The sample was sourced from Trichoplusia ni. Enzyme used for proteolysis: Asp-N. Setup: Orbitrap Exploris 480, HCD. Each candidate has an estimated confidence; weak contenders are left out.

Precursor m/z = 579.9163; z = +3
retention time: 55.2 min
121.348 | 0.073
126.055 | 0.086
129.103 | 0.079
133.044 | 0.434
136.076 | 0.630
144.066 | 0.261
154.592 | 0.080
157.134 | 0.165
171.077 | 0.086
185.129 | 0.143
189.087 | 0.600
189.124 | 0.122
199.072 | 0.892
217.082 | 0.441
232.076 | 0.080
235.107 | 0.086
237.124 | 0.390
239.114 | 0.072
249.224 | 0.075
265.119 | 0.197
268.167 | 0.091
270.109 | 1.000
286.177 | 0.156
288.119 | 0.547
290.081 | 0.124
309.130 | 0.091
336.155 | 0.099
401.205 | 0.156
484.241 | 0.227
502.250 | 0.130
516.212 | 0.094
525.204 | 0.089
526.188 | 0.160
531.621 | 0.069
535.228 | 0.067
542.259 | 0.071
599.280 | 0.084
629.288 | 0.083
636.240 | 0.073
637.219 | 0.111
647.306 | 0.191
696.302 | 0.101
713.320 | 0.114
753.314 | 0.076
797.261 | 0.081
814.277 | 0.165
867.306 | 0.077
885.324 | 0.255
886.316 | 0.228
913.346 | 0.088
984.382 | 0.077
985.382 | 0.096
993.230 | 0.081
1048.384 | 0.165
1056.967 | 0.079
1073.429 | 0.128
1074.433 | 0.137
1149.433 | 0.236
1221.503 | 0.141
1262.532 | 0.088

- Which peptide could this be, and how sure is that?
  DTALTYAC(+57.02)ENGHTDVA - confident, 99%

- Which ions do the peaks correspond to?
  270.11 -> b(3)-H2O, 199.07 -> b(2)-H2O, 136.08 -> Imm-Y, 189.09 -> a(2), 288.12 -> b(3), 217.08 -> b(2), 133.04 -> Imm-C(cam), 237.12 -> internal TY-CO, 484.24 -> b(5)-H2O, 265.12 -> internal TY, 647.31 -> b(6)-H2O, 157.13 -> internal AL-CO, 286.18 -> internal TAL, 401.21 -> b(4), 185.13 -> internal AL, 1074.43 -> y(10) M+1, 502.25 -> b(5), 1073.43 -> y(10), 290.08 -> internal C(+57.02)E, 189.12 -> y(2), 713.32 -> y(7), 696.30 -> y(7)-NH3, 336.16 -> internal TYA, 985.38 -> y(9)-NH3, 268.17 -> internal TAL-H2O, 309.13 -> internal NGH, 235.11 -> internal YA, 599.28 -> y(6), 232.08 -> internal AC(+57.02), 984.38 -> y(9)-H2O, 239.11 -> internal HT, 542.26 -> y(5)

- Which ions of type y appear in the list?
  y2, y5, y6, y7 and y10.

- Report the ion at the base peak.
  The annotation at m/z 270.109 is b(3)-H2O, which stands for the first 3 residues (DTA), charge 1+ after loss of water.